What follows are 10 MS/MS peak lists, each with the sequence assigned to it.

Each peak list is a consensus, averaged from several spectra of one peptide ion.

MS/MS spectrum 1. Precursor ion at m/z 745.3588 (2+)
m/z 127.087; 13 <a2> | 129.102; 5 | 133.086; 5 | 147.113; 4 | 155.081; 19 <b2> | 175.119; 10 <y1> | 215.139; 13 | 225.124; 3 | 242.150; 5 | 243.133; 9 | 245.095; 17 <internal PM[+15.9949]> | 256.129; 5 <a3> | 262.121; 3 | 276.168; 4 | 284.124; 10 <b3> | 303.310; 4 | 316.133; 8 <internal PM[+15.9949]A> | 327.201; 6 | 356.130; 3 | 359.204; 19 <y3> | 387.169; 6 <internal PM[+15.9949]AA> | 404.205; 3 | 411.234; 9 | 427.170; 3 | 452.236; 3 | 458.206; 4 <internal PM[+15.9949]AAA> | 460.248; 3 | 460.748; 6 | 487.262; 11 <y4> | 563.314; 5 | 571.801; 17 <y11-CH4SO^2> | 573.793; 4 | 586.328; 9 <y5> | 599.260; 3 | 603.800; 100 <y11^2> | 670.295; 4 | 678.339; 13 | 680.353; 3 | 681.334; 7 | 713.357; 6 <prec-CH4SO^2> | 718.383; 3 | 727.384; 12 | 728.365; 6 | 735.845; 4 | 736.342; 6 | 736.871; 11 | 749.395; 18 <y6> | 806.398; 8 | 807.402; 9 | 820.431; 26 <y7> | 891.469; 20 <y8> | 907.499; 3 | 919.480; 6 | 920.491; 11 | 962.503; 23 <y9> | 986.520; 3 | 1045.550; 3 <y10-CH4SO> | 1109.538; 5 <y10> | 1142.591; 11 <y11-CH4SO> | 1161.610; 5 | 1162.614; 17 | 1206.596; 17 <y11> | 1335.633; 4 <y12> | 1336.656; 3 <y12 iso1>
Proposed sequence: GPEPM[+15.9949]AAAYVQPSR
Reliability: 99%

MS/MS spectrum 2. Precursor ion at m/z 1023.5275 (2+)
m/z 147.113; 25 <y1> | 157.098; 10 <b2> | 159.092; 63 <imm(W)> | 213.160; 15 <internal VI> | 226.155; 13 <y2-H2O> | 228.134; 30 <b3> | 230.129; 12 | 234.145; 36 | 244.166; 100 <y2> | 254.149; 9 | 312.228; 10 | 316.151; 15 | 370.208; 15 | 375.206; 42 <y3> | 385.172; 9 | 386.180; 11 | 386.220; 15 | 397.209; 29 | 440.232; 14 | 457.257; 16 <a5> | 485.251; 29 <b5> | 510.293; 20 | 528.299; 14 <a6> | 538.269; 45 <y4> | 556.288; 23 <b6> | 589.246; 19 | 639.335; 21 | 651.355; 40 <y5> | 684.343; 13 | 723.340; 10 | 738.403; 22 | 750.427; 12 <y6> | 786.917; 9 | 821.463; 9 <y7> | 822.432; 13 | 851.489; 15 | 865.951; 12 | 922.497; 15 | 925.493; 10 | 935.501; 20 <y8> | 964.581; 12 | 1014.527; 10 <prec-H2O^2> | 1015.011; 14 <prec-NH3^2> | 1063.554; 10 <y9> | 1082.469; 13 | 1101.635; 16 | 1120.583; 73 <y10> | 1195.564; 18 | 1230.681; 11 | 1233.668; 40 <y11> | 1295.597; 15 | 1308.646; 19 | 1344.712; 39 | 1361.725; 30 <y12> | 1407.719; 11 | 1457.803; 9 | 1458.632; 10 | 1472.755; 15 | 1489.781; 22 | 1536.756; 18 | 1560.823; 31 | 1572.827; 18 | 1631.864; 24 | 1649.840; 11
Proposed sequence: GVAWAAQ[+0.9840]QLGQNAVIYMPK
Reliability: 90%
Other possibilities: GVAWAAQQ[+0.9840]LGQNAVIYMPK [10%]
Another precursor seems to contribute: SDLSADINEHLIVELYSK (2+), giving 234.145 [y2]; 316.151 [b3]; 397.209 [y3]; 510.293 [y4]; 589.246 [b6]; 639.335 [y5]; 738.403 [y6]; 851.489 [y7]; 964.581 [y8]; 1082.469 [b10]; 1101.635 [y9]; 1195.564 [b11]; 1230.681 [y10]; 1308.646 [b12]; 1344.712 [y11]; 1407.719 [b13]; 1457.803 [y12]; 1536.756 [b14]; 1572.827 [y13]; 1649.840 [b15]

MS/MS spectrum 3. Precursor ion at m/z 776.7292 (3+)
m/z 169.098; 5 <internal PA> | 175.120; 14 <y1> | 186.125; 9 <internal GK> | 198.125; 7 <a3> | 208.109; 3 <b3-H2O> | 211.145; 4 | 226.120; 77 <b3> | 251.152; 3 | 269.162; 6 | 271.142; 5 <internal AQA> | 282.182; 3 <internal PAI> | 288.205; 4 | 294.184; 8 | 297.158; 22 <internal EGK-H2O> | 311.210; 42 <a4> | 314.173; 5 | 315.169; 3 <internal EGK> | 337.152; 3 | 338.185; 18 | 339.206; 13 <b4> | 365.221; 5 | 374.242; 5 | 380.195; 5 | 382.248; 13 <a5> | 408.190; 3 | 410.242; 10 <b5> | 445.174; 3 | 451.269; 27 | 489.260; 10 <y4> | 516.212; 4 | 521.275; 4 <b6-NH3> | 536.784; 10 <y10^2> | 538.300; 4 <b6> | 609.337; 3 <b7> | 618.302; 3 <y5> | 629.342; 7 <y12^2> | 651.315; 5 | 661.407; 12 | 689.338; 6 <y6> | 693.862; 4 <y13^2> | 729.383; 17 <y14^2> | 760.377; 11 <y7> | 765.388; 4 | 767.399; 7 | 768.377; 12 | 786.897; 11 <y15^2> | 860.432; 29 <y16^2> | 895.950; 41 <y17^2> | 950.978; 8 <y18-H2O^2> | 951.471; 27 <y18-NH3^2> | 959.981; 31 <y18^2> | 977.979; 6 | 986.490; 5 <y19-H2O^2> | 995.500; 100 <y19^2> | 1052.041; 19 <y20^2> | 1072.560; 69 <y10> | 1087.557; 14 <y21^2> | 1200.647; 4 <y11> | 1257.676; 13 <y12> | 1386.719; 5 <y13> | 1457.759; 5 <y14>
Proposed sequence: GPAIAQAFDAEGKPSKAAEGWAR
Reliability: 99%

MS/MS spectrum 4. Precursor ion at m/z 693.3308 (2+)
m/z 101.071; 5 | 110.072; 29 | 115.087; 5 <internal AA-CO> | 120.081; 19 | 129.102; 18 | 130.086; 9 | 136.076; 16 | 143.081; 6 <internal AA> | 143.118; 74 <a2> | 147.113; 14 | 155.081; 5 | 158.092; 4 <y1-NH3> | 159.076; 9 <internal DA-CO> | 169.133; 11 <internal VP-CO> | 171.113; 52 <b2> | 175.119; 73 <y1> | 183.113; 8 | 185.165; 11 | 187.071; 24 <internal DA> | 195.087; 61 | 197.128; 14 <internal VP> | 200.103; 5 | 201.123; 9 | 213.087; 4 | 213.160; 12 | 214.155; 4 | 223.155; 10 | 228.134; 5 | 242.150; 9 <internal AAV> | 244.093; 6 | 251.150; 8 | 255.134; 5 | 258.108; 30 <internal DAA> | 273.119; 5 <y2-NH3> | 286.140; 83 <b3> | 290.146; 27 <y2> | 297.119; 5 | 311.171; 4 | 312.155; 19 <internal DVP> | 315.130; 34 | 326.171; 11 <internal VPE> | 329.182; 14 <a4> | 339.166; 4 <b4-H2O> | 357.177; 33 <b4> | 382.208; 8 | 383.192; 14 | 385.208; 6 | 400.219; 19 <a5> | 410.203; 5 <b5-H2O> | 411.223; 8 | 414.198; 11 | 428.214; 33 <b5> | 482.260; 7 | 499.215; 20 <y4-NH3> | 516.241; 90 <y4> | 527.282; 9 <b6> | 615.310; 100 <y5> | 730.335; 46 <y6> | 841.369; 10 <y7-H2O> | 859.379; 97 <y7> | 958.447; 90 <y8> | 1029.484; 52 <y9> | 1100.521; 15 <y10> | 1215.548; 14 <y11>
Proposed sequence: GLDAAVEDVPEDR
Reliability: 99%

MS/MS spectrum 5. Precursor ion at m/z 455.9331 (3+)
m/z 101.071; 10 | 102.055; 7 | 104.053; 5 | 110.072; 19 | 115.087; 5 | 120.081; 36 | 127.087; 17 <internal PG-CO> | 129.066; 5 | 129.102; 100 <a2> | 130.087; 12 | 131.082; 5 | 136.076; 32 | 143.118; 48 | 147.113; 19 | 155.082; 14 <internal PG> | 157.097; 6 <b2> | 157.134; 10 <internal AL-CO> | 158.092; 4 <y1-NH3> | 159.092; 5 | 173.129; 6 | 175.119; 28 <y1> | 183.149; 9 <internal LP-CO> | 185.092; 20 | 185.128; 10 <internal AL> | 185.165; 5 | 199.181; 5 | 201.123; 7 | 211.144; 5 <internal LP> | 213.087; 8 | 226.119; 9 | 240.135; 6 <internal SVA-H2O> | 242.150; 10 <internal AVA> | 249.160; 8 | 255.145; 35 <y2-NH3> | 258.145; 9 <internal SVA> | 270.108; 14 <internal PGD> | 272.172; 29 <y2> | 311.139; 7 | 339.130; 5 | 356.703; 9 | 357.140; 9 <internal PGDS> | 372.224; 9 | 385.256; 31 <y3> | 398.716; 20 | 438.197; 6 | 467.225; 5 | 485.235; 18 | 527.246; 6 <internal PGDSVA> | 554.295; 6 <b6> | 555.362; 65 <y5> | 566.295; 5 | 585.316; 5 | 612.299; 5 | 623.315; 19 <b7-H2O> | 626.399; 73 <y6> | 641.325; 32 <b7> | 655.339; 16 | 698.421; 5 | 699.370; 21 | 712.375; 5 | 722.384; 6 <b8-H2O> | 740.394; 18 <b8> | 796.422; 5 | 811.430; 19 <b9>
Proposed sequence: GVKPGDSVAVALPR
Reliability: 99%

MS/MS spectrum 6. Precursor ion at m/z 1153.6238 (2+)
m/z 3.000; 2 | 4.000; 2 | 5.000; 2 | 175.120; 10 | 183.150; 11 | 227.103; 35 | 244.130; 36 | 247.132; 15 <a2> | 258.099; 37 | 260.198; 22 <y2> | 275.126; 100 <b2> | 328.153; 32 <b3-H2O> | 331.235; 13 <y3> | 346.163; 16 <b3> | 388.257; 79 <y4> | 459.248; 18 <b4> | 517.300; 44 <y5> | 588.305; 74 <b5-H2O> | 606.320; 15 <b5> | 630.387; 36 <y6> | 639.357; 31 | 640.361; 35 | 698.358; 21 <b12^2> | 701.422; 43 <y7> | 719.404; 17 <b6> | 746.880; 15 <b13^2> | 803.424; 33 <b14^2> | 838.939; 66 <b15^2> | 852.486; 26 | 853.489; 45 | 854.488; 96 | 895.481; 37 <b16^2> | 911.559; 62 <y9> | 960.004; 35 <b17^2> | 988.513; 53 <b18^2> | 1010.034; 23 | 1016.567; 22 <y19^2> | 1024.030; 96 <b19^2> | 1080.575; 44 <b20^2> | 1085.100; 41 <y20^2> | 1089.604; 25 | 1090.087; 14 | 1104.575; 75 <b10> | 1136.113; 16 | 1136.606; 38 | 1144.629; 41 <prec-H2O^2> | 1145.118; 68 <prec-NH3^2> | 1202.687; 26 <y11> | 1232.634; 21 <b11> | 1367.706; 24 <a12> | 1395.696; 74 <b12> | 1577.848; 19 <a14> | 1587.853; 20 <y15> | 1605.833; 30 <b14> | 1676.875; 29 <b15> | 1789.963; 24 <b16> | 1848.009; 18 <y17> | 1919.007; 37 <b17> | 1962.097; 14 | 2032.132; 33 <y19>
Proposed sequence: HHALFLGRGDQYPIALEGALK
Reliability: 99%

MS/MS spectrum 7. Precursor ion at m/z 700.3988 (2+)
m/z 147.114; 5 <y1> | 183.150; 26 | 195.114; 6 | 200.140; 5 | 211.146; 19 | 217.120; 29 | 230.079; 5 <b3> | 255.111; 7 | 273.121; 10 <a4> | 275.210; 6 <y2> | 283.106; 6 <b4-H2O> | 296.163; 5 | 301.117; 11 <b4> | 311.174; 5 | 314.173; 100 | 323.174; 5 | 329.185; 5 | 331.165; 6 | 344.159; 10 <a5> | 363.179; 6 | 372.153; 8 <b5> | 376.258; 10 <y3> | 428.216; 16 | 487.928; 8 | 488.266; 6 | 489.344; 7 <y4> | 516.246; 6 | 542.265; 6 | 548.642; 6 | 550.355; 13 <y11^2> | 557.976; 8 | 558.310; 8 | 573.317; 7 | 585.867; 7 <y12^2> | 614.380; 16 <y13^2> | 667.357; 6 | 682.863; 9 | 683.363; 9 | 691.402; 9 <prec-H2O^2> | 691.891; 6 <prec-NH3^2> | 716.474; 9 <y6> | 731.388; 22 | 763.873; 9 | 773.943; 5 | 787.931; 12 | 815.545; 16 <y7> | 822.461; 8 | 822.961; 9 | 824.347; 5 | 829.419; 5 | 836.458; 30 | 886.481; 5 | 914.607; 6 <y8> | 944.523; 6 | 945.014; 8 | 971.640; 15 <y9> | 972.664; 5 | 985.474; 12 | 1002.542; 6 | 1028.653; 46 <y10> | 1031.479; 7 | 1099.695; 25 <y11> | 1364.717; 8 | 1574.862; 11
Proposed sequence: GN[+0.9840]GAAGGVVNIITKK
Reliability: 99%

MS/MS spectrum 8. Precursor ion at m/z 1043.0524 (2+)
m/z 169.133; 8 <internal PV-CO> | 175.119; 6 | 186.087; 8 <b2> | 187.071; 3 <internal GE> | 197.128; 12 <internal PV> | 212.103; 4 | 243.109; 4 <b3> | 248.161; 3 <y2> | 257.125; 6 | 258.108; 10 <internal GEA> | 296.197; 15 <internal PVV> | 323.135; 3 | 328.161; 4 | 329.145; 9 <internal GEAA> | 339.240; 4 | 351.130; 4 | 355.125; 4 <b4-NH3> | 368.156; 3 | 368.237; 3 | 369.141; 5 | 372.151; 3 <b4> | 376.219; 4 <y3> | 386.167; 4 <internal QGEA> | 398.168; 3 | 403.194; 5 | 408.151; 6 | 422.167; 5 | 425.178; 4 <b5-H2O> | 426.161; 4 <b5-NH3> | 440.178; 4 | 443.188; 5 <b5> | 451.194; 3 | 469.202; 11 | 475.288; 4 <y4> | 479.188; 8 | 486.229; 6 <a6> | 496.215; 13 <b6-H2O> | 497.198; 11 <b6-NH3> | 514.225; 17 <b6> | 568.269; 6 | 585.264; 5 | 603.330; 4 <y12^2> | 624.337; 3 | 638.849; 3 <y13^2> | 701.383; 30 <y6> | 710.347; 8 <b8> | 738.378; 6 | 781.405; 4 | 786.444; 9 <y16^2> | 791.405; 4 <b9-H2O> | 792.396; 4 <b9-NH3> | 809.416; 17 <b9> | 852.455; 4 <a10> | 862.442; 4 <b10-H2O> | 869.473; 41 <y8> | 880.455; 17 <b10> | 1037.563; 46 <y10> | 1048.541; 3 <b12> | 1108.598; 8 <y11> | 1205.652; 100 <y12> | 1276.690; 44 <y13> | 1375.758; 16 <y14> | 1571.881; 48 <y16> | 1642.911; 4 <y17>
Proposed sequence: GQGEAAPVVAPAPAPAPEVQTK
Reliability: 99%

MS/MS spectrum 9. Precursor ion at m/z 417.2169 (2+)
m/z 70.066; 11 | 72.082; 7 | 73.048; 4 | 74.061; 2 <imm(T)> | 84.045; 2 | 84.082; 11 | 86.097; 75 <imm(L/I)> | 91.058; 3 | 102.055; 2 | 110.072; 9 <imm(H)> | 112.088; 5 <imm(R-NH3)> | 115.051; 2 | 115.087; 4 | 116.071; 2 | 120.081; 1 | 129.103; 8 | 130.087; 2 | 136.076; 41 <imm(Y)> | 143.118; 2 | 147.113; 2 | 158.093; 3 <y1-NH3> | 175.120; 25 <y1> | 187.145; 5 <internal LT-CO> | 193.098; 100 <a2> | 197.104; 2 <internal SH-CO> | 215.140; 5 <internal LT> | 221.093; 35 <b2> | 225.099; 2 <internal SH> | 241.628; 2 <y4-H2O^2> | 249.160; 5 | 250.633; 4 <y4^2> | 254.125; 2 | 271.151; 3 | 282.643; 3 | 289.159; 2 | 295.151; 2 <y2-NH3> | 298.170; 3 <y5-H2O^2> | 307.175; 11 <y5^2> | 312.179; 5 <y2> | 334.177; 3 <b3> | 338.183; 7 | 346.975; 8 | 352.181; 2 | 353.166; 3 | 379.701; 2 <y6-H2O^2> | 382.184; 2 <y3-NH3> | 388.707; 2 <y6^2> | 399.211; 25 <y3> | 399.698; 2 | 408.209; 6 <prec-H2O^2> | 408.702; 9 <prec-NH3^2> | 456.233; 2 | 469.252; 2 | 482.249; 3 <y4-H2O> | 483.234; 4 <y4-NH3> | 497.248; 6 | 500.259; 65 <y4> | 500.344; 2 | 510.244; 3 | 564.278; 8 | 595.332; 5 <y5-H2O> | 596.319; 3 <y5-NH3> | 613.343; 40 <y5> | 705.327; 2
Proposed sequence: GYLTSHR
Reliability: 99%

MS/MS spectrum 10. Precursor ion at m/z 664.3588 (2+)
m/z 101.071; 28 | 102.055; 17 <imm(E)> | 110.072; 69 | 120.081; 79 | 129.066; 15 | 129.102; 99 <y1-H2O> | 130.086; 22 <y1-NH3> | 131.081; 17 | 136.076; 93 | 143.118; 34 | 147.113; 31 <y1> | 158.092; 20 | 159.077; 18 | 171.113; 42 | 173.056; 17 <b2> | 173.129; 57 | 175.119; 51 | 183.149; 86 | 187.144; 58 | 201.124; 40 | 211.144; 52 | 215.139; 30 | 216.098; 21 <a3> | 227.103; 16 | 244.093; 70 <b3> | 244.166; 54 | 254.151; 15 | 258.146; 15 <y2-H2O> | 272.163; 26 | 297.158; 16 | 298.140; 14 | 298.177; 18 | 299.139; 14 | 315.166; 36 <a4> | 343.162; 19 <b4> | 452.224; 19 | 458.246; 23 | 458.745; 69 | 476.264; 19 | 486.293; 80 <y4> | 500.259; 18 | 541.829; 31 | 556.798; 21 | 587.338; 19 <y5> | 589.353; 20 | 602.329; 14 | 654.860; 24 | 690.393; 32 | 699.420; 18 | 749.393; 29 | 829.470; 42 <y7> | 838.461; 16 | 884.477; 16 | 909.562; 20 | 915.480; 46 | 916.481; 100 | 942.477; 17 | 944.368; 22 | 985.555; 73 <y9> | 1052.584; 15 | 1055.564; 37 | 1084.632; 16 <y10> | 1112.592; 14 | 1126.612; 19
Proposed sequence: GN[+0.9840]AVGVELTPLEK
Reliability: 99%

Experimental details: Sample organism: Escherichia coli. The experiment used HCD for fragmentation.